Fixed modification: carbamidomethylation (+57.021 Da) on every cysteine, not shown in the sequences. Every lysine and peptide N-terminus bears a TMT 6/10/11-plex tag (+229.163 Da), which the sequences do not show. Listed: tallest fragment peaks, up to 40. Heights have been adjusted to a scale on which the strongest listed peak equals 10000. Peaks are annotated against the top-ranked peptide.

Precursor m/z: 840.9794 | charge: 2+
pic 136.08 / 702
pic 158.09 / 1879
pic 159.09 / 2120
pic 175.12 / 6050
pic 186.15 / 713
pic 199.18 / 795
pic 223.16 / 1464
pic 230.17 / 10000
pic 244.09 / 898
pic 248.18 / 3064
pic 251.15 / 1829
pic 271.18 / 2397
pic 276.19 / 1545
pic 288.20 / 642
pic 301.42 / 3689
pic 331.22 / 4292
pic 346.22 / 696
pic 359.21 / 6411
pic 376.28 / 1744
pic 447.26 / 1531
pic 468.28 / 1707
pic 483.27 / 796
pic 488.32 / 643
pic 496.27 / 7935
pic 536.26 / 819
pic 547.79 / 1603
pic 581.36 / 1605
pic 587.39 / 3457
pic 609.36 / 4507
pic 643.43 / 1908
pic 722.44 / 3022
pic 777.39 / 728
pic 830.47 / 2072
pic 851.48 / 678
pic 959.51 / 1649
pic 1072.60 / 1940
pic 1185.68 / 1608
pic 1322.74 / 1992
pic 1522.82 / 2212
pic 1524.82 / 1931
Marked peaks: y(1) at 175.12, y(2) at 288.20, y(4) at 488.32, y(5) at 587.39, y(7) at 830.47, y(8) at 959.51, y(9) at 1072.60, y(10) at 1185.68, y(11) at 1322.74, b(1) at 359.21, b(2) at 496.27, b(3) at 609.36, b(4) at 722.44, b(5) at 851.48, b(6)^2 at 483.27, b(7)^2 at 547.79, y(1)-NH3 at 158.09, y(2)-NH3 at 271.18, a(1) at 331.22, a(2) at 468.28, a(3) at 581.36, int(HL-CO) at 223.16, int(EN) at 244.09, int(HL) at 251.15, intact tag at 230.17
Peptide call: EHLIENEVSILR
Posterior probability: 99%
Other contenders: none in contention
Elemental formula: C71[13C]4H126N19[15N]O23 | Error: +2.0 ppm | Explained intensity: 75% | Protein match: Serine/threonine-protein kinase DCLK2 (Dclk2, Q6PGN3) | Species: Mus musculus | Precursor neutral mass: 1679.944 Da | Residues the ladder does not order: S9-I10

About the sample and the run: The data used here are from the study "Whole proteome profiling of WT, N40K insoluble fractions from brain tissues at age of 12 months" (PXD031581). The sample comes from Mus musculus. Sample conditions: run type: fraction series; material: hippocampus; time: 12 months of age; extract: RIPA-insoluble fraction (8 M urea, 2% SDS); tmt mix: wild type and N40K transgenic; fraction: 35. Digest: trypsin. How were the spectra acquired? On Q Exactive HF, using HCD.